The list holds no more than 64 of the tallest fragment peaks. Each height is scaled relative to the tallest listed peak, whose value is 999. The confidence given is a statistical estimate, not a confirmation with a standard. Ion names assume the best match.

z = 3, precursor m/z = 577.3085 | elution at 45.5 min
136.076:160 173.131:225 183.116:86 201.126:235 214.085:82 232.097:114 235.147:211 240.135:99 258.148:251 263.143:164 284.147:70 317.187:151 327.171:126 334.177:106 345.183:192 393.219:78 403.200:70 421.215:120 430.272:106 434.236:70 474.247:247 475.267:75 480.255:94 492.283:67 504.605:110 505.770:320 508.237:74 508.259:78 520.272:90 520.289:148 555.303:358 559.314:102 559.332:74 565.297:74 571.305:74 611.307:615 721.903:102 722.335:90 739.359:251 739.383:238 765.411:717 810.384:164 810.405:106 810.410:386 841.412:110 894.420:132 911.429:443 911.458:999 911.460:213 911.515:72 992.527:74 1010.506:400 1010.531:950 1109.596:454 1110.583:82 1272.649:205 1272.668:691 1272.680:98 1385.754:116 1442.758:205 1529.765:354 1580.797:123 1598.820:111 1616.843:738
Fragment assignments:
mz,ion
474.25,y4
611.31,y5
739.36,y6
810.41,y7
911.46,y8
1010.51,y9
505.77,y9++
1109.60,y10
555.30,y10++
1272.65,y11
1385.75,y12
1442.76,y13
1529.77,y14
765.41,y14++
1616.84,y15
201.13,b2
345.18,b4
722.34,y6-NH3
894.42,y8-NH3
992.53,y9-H2O
1598.82,y15-H2O
183.12,b2-H2O
327.17,b4-H2O
173.13,a2
317.19,a4
571.31,p-H2O+++
214.09,internal SSG-H2O
232.10,internal SSG
235.15,internal YV-CO
240.14,internal SGL-H2O
258.15,internal SGL
263.14,internal YV
334.18,internal GLY
421.22,internal SGLY
136.08,immonium Y
Ranked matches: {"LSSGLYVVTAQHNNAR": 0.99}
Molecular formula: C74H120N24O24 | Intensity explained: 64% | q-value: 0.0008 | Taxon: Chlamydomonas reinhardtii | Observed mass: 1728.904 Da | Order not fixed by the main ion series: N13-R16

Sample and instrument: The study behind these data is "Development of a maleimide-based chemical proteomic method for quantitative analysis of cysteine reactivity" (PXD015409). This one is from Chlamydomonas reinhardtii. Cells lysed and labelled with N-propargylmaleimide, click-conjugated to DADPS biotin-azide, streptavidin enriched, on-resin trypsin digestion, acid-cleaved elution, SPE desalted; nanoACQUITY UPLC with TripleTOF 5600 analysis. Proteolysis was carried out with trypsin. Instrument = TripleTOF 5600.